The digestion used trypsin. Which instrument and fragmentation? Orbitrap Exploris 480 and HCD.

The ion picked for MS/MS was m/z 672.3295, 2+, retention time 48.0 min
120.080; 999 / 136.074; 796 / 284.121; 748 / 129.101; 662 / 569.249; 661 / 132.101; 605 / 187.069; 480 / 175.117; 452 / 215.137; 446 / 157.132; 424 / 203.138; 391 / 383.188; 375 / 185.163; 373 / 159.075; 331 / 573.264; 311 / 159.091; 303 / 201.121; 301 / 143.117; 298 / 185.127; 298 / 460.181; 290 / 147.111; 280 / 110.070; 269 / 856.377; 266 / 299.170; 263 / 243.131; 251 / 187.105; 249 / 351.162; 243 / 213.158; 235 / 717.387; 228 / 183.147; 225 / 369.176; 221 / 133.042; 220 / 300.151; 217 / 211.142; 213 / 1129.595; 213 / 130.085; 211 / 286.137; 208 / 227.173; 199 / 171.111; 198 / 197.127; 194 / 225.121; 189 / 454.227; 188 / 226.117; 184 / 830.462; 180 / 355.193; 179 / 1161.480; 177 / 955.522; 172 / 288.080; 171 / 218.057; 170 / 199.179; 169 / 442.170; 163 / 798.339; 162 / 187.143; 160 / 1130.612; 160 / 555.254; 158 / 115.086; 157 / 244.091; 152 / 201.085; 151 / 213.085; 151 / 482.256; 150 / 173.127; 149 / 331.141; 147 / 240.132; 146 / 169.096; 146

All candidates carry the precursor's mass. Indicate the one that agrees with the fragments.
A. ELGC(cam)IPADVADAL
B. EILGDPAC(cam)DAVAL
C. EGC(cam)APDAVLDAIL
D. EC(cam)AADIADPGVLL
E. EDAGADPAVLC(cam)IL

ELGC(cam)IPADVADAL, labeled A.

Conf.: 99%
Peak assignments: y1 (132.101), imm(C(cam)) (133.042), y2-H2O (185.127), y2 (203.138), a2 (215.137), b2-H2O (225.121), b2 (243.131), b3 (300.151), b4-H2O (442.170), b4 (460.181), b5-H2O (555.254), b5 (573.264), b8 (856.377)